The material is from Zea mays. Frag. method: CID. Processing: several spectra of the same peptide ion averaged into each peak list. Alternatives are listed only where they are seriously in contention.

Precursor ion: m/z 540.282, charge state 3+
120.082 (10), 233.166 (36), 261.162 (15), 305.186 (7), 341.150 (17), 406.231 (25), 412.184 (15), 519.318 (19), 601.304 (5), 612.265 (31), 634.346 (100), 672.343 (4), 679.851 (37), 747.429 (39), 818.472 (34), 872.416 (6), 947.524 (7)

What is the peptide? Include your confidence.
FLPGGEAEALDITGTK (99%)

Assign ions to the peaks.
120.082 (immonium F), 233.166 (a(2)), 261.162 (b(2)), 305.186 (y(3)), 341.150 (int(PGGE)), 406.231 (y(4)), 412.184 (int(PGGEA)), 519.318 (y(5)), 601.304 (b(6)), 634.346 (y(6)), 672.343 (b(7)), 679.851 (y(14)^2), 747.429 (y(7)), 818.472 (y(8)), 872.416 (b(9)), 947.524 (y(9))